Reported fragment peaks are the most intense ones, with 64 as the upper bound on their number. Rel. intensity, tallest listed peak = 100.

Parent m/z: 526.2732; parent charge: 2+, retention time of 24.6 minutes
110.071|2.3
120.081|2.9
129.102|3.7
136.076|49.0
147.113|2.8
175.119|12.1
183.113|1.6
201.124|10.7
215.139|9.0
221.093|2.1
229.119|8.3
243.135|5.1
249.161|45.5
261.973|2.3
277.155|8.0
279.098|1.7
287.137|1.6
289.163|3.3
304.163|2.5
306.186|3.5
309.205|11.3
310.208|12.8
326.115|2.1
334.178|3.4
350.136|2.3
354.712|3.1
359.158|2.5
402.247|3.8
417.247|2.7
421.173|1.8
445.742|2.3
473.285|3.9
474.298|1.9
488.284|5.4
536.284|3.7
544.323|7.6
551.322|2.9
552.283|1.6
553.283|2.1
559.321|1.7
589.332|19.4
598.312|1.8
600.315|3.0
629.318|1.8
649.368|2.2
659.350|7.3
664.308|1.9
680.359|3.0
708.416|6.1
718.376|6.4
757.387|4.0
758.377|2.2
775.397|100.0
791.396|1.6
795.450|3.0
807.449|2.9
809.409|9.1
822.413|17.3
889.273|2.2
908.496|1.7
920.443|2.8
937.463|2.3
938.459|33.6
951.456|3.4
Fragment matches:
175.119  y1 +R
304.163  y2 +E
417.247  y3 +I
488.284  y4 +A
589.332  y5 +T
718.376  y6 +E
775.397  y7 +G
938.459  y8 +Y
277.155  b2 +LY
334.178  b3 +G
287.137  y2-17
757.387  y7-18
758.377  y7-17
920.443  y8-18
249.161  a2
306.186  a3
215.139  IE-28 internal
221.093  YG internal
243.135  IE internal
350.136  YGE internal
359.158  GETA internal
136.076  immonium Y
Hits:
1. LYGETAIER (confidence 0.99)
Modifications: none | Formula: C46H74N12O16 | Calculated monoisotopic mass: 1050.5346 Da | Bond coverage: 8 of 8 | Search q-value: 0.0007 | Protein match: Bifunctional glutamate/proline--tRNA ligase (GluProRS, P28668) | Protein positions: 69-77 | Taxon: Drosophila melanogaster | Residues the ladder does not order: none

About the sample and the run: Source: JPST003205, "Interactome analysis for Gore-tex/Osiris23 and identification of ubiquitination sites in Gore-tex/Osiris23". Source species: Drosophila melanogaster. Sample details: strain: Schneider 2 (S2) cells; material: cultured cells; medium: Sf-900II serum-free medium. Proteins were proteolysed with trypsin.